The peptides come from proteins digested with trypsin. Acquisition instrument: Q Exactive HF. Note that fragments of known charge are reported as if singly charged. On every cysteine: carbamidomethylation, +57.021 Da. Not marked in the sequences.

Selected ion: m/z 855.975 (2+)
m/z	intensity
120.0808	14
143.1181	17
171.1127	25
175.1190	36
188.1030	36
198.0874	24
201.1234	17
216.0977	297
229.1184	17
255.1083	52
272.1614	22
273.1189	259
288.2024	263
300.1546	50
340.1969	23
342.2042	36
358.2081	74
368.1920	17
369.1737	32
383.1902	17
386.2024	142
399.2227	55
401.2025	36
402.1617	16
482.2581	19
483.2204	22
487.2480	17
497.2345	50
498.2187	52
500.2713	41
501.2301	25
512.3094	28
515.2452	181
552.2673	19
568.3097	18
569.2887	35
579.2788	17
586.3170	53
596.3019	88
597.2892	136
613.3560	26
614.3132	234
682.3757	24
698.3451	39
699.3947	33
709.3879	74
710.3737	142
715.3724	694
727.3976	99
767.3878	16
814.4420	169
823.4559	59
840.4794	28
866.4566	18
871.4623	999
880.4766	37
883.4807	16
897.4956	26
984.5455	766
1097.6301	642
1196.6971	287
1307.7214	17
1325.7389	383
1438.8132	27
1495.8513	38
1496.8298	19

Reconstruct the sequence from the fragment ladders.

Neutral precursor mass: 1709.935 Da, from m/z 855.975 at charge 2+.

Starting from water plus a proton (19.018), the y series reads from the C-terminus:
y1 175.1190: +156.1012 = R
y2 288.2024: +113.0834 = L/I
y 715.3724: +427.1700 = unidentified residues
y 814.4420: +99.0696 = V
y 871.4623: +57.0203 = G
y 984.5455: +113.0832 = L/I
y 1097.6301: +113.0846 = L/I
y 1196.6971: +99.0670 = V
y 1325.7389: +129.0418 = E
y 1438.8132: +113.0743 = L/I
y 1495.8513: +57.0381 = G
Delta mass, final y ion to intact peptide (MH+): 215.09 = possibly N + T, or Q + S (order not shown)

b series, read from the N-terminus, starting from a proton (1.007):
b2 216.0977: +215.0904 = possibly N + T, or Q + S (order not shown)
b3 273.1189: +57.0212 = G
b4 386.2024: +113.0835 = L/I
b5 515.2452: +129.0428 = E
b6 614.3132: +99.0680 = V
b7 727.3976: +113.0844 = L/I
b8 840.4794: +113.0818 = L/I
b9 897.4956: +57.0162 = G

Reading, N- to C-terminus: [215.0904]GLEVLLGV[427.1700]LR (unresolved stretches are given as masses). L = Leu or Ile.

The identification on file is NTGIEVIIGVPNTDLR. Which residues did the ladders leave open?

NT weighs 215.091, for the gap of 215.0904.
PNTD weighs 427.170, for the gap of 427.1700.
The whole peptide comes to 1709.931 Da, against 1709.935 measured.

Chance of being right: 0.99
Ions assigned: 143.1181 = int GI-CO, 171.1127 = int GI, 175.1190 = y(1), 188.1030 = a(2), 198.0874 = b(2)-H2O, 201.1234 = int EV-CO, 216.0977 = b(2), 229.1184 = int EV, 255.1083 = b(3)-H2O, 272.1614 = int TGI, 273.1189 = b(3), 288.2024 = y(2), 300.1546 = int GIE, 342.2042 = int IEV, 358.2081 = a(4), 368.1920 = b(4)-H2O, 369.1737 = b(4)-NH3, 386.2024 = b(4), 399.2227 = int GIEV, 401.2025 = int TGIE, 487.2480 = y(4)-NH3, 497.2345 = b(5)-H2O, 498.2187 = b(5)-NH3, 515.2452 = b(5), 586.3170 = a(6), 596.3019 = b(6)-H2O, 597.2892 = b(6)-NH3, 614.3132 = b(6), 698.3451 = y(6)-NH3, 709.3879 = b(7)-H2O, 710.3737 = b(7)-NH3, 715.3724 = y(6), 727.3976 = b(7), 814.4420 = y(7), 823.4559 = b(8)-NH3, 840.4794 = b(8), 871.4623 = y(8), 880.4766 = b(9)-NH3, 897.4956 = b(9), 984.5455 = y(9), 1097.6301 = y(10), 1196.6971 = y(11), 1307.7214 = y(12)-H2O, 1325.7389 = y(12), 1438.8132 = y(13), 1495.8513 = y(14)